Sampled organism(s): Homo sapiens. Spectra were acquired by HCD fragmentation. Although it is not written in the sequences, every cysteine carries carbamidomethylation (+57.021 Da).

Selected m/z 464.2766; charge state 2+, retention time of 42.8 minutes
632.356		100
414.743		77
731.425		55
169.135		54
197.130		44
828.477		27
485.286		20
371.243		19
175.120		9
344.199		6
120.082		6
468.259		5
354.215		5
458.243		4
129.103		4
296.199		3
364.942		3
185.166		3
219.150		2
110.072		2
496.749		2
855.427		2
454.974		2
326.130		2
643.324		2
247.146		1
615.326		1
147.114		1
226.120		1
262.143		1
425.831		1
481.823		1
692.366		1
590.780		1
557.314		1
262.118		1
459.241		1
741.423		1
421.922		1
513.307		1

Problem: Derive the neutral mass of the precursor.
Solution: 926.539 Da [(m/z − 1.00728) × 2].

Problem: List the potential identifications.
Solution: VPVFNPVR
Match confidence: confident, 99%

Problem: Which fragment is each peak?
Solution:
m/z 175.120: y1
m/z 371.243: y3
m/z 485.286: y4
m/z 632.356: y5
m/z 731.425: y6
m/z 828.477: y7
m/z 414.743: y7 2+
m/z 197.130: b2
m/z 296.199: b3
m/z 557.314: b5
m/z 354.215: y3-NH3
m/z 468.259: y4-NH3
m/z 615.326: y5-NH3
m/z 169.135: a2
m/z 219.150: VF-CO internal
m/z 247.146: VF internal
m/z 262.118: FN internal
m/z 344.199: PVF internal
m/z 458.243: PVFN internal
m/z 120.082: imm F

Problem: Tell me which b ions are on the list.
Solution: b2, b3 and b5.